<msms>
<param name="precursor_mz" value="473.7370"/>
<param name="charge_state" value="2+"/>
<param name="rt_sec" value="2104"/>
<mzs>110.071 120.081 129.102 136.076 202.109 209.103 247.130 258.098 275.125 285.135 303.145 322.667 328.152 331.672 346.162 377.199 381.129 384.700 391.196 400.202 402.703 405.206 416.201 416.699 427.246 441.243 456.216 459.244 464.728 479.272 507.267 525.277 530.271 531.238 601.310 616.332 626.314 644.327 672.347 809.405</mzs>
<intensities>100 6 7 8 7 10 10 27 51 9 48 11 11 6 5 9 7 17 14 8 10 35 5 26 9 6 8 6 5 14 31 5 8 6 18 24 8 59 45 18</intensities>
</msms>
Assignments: 303.145 (y2), 530.271 (y5), 601.310 (y6), 672.347 (y7), 809.405 (y8), 405.206 (y8²⁺), 275.125 (b2), 346.162 (b3), 209.103 (b4²⁺), 531.238 (b6), 644.327 (b7), 322.667 (b7²⁺), 391.196 (b8²⁺), 285.135 (y2-H2O), 328.152 (b3-H2O), 626.314 (b7-H2O), 247.130 (a2), 616.332 (a7), 464.728 (prec-H2O²⁺), 110.071 (imm. H), 120.081 (imm. F)
Interpretation: HHAAGGLHF
How sure: almost certain
Theoretical neutral mass: 945.4569 Da
Share of listed intensity explained: 70%
Backbone bonds with an ion: 7 of 8
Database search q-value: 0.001
Protein match: Transcription factor Maf (MAF, O75444)
Species: Homo sapiens

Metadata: This sample is of Homo sapiens origin. Take into account that no protease digestion was applied to these peptides. For these measurements the instrument was Orbitrap Fusion Lumos and fragmentation was done by HCD.